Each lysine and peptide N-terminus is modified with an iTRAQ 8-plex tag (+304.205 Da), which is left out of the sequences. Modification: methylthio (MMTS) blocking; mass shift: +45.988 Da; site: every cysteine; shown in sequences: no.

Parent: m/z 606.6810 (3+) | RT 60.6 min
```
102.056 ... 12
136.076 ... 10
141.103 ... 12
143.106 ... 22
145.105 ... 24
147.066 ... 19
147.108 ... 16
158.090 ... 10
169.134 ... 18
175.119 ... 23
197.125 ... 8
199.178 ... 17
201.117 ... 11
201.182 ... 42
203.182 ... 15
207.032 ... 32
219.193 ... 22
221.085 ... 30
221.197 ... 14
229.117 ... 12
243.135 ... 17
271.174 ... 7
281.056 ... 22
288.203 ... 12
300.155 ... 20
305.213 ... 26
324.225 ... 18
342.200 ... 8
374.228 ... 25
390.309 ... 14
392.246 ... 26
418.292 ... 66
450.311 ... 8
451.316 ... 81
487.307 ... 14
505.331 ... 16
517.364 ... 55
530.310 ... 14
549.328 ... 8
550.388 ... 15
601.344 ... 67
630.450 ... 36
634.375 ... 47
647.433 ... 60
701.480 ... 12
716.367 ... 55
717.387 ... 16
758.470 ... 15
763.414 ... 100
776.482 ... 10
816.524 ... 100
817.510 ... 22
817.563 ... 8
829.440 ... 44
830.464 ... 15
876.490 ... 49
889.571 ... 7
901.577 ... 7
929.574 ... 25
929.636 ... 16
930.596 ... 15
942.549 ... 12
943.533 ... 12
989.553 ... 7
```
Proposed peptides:
  SLEELLLDANQLR (almost certain)
Modifications: only the fixed ones
Chemical formula: C72[13C]7H136N21[15N]O26
Calculated mass: 1817.0201 Da
Mass error: +0.6 ppm
Backbone bonds with an ion: 10 of 12
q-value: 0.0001
Observed mass: 1817.021 Da
Order not fixed by the main ion series: N10-Q11
Fragment matches: 102.056 is imm(E), 158.090 is y1-NH3, 175.119 is y1, 271.174 is y2-NH3, 288.203 is y2, 300.155 is int. LDA, 305.213 is whole tag, 342.200 is int. LLD, 392.246 is b1, 505.331 is b2, 530.310 is y4, 601.344 is y5, 634.375 is b3, 716.367 is y6, 763.414 is b4, 876.490 is b5, 942.549 is y8

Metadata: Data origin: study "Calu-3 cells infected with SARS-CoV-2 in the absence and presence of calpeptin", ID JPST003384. Taxonomy: Homo sapiens. Sample details: strain: Calu-3; material: cells. Proteolytic enzyme: trypsin. The mass spectrometer was TripleTOF 5600.